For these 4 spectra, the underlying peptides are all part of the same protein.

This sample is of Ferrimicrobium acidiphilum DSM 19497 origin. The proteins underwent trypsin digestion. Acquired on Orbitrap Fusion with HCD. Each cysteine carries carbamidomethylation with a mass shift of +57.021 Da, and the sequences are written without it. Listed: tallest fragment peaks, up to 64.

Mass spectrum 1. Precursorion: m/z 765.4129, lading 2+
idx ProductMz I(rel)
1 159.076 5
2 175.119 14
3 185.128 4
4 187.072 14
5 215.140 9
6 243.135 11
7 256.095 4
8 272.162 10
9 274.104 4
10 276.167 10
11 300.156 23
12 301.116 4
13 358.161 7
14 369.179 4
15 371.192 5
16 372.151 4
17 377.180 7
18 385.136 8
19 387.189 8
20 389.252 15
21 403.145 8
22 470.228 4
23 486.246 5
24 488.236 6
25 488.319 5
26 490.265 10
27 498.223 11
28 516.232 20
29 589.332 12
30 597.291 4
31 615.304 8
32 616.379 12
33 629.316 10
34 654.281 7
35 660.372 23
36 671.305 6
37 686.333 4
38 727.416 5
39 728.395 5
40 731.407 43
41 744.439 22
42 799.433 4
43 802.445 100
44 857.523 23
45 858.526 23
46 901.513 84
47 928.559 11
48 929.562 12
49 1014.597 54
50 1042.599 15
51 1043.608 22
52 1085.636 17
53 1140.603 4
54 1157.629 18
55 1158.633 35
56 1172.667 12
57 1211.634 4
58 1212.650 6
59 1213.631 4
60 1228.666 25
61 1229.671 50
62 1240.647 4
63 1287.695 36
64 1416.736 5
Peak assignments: 175.119 [y1 +R]; 377.180 [y3 +SD]; 490.265 [y4 +L]; 589.332 [y5 +V]; 660.372 [y6 +A]; 731.407 [y7 +A]; 802.445 [y8 +A]; 901.513 [y9 +V]; 1014.597 [y10 +L]; 1085.636 [y11 +A]; 1172.667 [y12 +S]; 1287.695 [y13 +D]; 1416.736 [y14 +Q[+0.9840]]; 243.135 [b2 +IQ[+0.9840]]; 358.161 [b3 +D]; 516.232 [b5 +SA]; 629.316 [b6 +L]; 498.223 [b5-H2O]; 215.140 [a2]; 488.236 [a5]; 159.076 [SA internal]; 185.128 [AL internal]; 256.095 [DSA-H2O internal]; 272.162 [SAL internal]; 274.104 [DSA internal]; 387.189 [DSAL internal]; 403.145 [Q[+0.9840]DSA internal]
Plausible peptides:
* IQ[+0.9840]DSALVAAAVLSDR (99%)

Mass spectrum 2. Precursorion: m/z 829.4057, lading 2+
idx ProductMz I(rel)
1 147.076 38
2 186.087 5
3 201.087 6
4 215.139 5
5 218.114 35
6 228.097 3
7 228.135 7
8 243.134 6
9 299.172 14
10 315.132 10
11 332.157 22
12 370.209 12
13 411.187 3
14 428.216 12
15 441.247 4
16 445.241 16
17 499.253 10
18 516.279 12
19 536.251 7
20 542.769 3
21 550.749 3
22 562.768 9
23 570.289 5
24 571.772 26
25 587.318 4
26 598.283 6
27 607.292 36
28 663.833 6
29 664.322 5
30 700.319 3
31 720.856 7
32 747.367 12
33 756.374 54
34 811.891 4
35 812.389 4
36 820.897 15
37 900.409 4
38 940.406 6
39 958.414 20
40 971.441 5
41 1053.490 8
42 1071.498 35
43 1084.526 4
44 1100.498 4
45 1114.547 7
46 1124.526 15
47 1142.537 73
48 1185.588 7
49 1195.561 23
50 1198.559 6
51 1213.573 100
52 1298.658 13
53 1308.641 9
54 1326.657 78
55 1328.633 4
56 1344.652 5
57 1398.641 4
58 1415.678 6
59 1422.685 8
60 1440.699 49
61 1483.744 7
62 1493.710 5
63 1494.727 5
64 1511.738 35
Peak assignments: 147.076 [y1 +Q]; 218.114 [y2 +A]; 332.157 [y3 +N]; 445.241 [y4 +L]; 516.279 [y5 +A]; 587.318 [y6 +A]; 1344.652 [y12]; 1415.678 [y13 +A]; 243.134 [b2 +EL]; 958.414 [b8]; 1071.498 [b9 +L]; 536.251 [b9(2+)]; 1142.537 [b10 +A]; 571.772 [b10(2+)]; 1213.573 [b11 +A]; 607.292 [b11(2+)]; 1326.657 [b12 +L]; 663.833 [b12(2+)]; 1440.699 [b13 +N]; 720.856 [b13(2+)]; 1511.738 [b14 +A]; 756.374 [b14(2+)]; 201.087 [y2-NH3]; 315.132 [y3-NH3]; 428.216 [y4-NH3]; 499.253 [y5-NH3]; 570.289 [y6-NH3]; 1398.641 [y13-NH3]; 411.187 [b4-H2O]; 940.406 [b8-H2O]; 1053.490 [b9-H2O]; 1124.526 [b10-H2O]; 562.768 [b10-H2O(2+)]; 1195.561 [b11-H2O]; 598.283 [b11-H2O(2+)]; 1308.641 [b12-H2O]; 1422.685 [b13-H2O]; 747.367 [b14-H2O(2+)]; 215.139 [a2]; 1114.547 [a10]; 1298.658 [a12]; 1483.744 [a14]; 820.897 [prec-NH3(2+)]; 186.087 [NA internal]; 228.135 [LN internal]; 299.172 [ALN internal]; 370.209 [AALN internal]
Plausible peptides:
* ELADDREELAALNAQ (99%)

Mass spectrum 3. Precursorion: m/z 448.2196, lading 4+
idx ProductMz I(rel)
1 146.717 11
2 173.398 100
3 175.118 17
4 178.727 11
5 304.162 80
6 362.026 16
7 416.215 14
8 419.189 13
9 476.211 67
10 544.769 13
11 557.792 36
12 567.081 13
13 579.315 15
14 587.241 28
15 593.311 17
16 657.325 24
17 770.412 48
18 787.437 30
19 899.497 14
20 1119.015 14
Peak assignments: 175.118 [y1 +R]; 304.162 [y2 +E]; 419.189 [y3 +D]; 476.211 [y4 +G]; 657.325 [b5]; 770.412 [b6 +L]; 557.792 [b9(2+) +KTD]; 593.311 [b10(2+) +A]; 587.241 [y5-H2O]; 416.215 [KTDA internal]
Plausible peptides:
* ERLEQ[+0.9840]LKTDAEGDER (95%)

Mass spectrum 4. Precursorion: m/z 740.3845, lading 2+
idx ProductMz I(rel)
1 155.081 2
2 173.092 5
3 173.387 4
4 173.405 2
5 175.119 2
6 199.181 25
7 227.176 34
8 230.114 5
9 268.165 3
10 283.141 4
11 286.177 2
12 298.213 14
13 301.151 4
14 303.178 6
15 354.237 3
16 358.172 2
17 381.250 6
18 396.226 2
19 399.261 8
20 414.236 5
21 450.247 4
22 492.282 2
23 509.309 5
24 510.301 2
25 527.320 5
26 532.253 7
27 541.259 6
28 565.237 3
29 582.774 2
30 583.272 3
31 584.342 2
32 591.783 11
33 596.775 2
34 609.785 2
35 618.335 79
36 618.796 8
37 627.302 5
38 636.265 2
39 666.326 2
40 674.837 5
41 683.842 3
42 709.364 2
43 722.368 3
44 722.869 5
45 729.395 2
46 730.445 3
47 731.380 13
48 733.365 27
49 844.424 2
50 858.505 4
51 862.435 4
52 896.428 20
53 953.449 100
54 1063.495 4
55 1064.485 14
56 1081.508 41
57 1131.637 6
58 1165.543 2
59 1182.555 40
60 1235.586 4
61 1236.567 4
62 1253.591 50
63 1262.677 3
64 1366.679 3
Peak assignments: 175.119 [y1 +R]; 303.178 [y3 +GA]; 450.247 [y4 +F]; 618.335 [y6 +PA]; 733.365 [y7 +D]; 896.428 [y8 +Y]; 953.449 [y9 +G]; 1081.508 [y10 +Q]; 541.259 [y10(2+)]; 1182.555 [y11 +T]; 591.783 [y11(2+)]; 1253.591 [y12 +A]; 627.302 [y12(2+)]; 1366.679 [y13 +L]; 683.842 [y13(2+)]; 227.176 [b2 +IL]; 298.213 [b3 +A]; 399.261 [b4 +T]; 527.320 [b5 +Q]; 584.342 [b6 +G]; 862.435 [b8 +YD]; 1063.495 [y10-H2O]; 1064.485 [y10-NH3]; 532.253 [y10-H2O(2+)]; 582.774 [y11-H2O(2+)]; 583.272 [y11-NH3(2+)]; 1235.586 [y12-H2O]; 1236.567 [y12-NH3]; 674.837 [y13-H2O(2+)]; 381.250 [b4-H2O]; 509.309 [b5-H2O]; 729.395 [b7-H2O]; 844.424 [b8-H2O]; 199.181 [a2]; 731.380 [prec-H2O(2+)]; 155.081 [AT-H2O internal]; 173.092 [AT internal]; 230.114 [TQ internal]; 268.165 [LAT-H2O internal]; 283.141 [ATQ-H2O internal]; 286.177 [LAT internal]; 301.151 [ATQ internal]; 358.172 [ATQG internal]; 414.236 [LATQ internal]
Plausible peptides:
* ILATQGYDPAFGAR (99%)

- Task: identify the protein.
  Chaperone protein ClpB (clpB, A0A0D8FVV8).

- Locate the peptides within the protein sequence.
  IQDSALVAAAVLSDR (353-367), ELADDREELAALNAQ (435-449), ERLEQLKTDAEGDER (465-479), ILATQGYDPAFGAR (772-785).

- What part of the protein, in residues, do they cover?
  Covered: 59 of 826 residues = 7%.